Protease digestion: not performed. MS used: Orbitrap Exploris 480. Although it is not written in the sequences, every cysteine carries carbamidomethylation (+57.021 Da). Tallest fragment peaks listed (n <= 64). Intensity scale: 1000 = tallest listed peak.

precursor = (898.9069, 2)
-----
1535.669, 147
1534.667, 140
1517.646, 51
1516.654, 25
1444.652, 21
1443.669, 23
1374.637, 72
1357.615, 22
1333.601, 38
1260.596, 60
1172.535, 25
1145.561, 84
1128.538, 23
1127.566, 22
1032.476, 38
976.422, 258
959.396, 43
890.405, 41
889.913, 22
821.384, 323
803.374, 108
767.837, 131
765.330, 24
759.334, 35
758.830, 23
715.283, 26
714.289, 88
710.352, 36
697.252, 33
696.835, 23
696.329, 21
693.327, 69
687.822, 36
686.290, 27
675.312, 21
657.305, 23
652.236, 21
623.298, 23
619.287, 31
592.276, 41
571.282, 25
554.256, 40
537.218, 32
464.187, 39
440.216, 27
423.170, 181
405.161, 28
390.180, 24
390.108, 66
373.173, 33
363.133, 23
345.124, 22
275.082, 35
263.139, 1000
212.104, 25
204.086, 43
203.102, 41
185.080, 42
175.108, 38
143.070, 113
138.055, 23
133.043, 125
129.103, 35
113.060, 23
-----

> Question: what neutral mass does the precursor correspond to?
In daltons, 1795.799, from (m/z − 1.00728) × 2.

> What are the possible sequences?
- TTCTKTQPNLDNCPF	near certain, 99%

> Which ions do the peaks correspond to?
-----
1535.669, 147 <b13 M+1>
1534.667, 140 <b13>
1517.646, 51 <b13-NH3>
1516.654, 25 <b13-H2O>
1444.652, 21 <?>
1443.669, 23 <?>
1374.637, 72 <b12>
1357.615, 22 <b12-NH3>
1333.601, 38 <y11>
1260.596, 60 <b11>
1172.535, 25 <?>
1145.561, 84 <b10>
1128.538, 23 <b10-NH3>
1127.566, 22 <b10-H2O>
1032.476, 38 <b9>
976.422, 258 <y8>
959.396, 43 <y8-NH3>
890.405, 41 <parent-NH3(2+)>
889.913, 22 <?>
821.384, 323 <b7>
803.374, 108 <b7-H2O>
767.837, 131 <b13(2+)>
765.330, 24 <y6>
759.334, 35 <b13-NH3(2+)>
758.830, 23 <b13-H2O(2+)>
715.283, 26 <?>
714.289, 88 <int PNLDNC>
710.352, 36 <?>
697.252, 33 <?>
696.835, 23 <?>
696.329, 21 <?>
693.327, 69 <b6>
687.822, 36 <b12(2+)>
686.290, 27 <?>
675.312, 21 <b6-H2O>
657.305, 23 <?>
652.236, 21 <y5>
623.298, 23 <?>
619.287, 31 <?>
592.276, 41 <b5>
571.282, 25 <?>
554.256, 40 <int PNLDN>
537.218, 32 <y4>
464.187, 39 <b4>
440.216, 27 <int PNLD>
423.170, 181 <y3>
405.161, 28 <y3-H2O>
390.180, 24 <int CTK>
390.108, 66 <int DNC>
373.173, 33 <?>
363.133, 23 <b3>
345.124, 22 <b3-H2O>
275.082, 35 <int NC>
263.139, 1000 <y2>
212.104, 25 <int PN>
204.086, 43 <?>
203.102, 41 <b2>
185.080, 42 <?>
175.108, 38 <a2>
143.070, 113 <?>
138.055, 23 <?>
133.043, 125 <imm C(cam)>
129.103, 35 <?>
113.060, 23 <?>
-----

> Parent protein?
Cystatin-C (CST3, P01034), residues 97 to 111.

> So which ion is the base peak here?
Ion y2 is the peak at m/z 263.139: the last 2 residues (PF), charge 1+.